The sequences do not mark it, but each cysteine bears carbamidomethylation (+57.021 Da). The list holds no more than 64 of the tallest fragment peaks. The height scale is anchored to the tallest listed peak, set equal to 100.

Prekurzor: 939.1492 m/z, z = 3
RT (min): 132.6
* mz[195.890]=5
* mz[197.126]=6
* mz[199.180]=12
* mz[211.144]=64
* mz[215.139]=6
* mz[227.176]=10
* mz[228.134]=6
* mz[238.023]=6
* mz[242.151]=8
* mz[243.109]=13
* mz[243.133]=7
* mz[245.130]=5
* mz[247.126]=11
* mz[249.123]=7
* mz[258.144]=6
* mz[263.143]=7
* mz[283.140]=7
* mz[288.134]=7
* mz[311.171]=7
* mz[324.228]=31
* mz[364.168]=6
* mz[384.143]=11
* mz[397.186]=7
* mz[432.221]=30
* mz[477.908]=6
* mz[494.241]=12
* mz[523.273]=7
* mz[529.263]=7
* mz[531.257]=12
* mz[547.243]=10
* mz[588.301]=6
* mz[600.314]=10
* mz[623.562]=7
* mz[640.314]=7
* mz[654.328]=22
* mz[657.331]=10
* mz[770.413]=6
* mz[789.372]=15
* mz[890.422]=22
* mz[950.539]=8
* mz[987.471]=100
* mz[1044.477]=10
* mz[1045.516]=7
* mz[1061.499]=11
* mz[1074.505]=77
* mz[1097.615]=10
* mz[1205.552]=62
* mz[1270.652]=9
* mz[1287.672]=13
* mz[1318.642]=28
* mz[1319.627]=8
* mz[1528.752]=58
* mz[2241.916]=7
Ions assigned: y3 +QER at 432.221, y4 +D at 547.243, y6 +LE at 789.372, y7 +T at 890.422, y8 +P at 987.471, y8^2 at 494.241, y9 +S at 1074.505, y10 +M at 1205.552, y11 +L at 1318.642, y13 +PL at 1528.752, b10 at 1061.499, b12 +IL at 1287.672, b7-H2O at 654.328, b10-NH3 at 1044.477, b12-NH3 at 1270.652, a2 at 249.123, internal TL-H2O at 197.126, internal IL-CO at 199.180, internal PL at 211.144, internal TL at 215.139, internal IL at 227.176, internal QI at 242.151, internal NQ at 243.109, internal LE at 243.133, internal LM at 245.130, internal GAGP at 283.140, internal ILP at 324.228, internal PLFNQ at 600.314
Call: EFGAGPLFNQILPLLMSPTLEDQER, probability 90%
Mods: none
Error: -0.2 ppm
Intensity explained: 78%
Bonds covered: 10 of 24
Protein: Splicing factor 3B subunit 1 (SF3B1, O75533)
Organism: Homo sapiens
Precursor neutral mass: 2814.426 Da
Stretches of unproven order: E1-Q10, P13-L14, L20-E21, Q23-R25

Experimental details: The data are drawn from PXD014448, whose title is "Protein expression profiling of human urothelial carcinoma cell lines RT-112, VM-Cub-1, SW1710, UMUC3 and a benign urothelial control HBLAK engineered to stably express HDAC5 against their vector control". The origin of the sample is Homo sapiens. Experimental condition: strain: SW1710; material: cultured cells; genotype: HDAC5 overexpression (lentiviral); health: urothelial carcinoma; medium: DMEM GlutaMAX with 10% fetal calf serum. Protein digestion was performed with trypsin. Spectra were acquired by HCD fragmentation; the instrument was Q Exactive.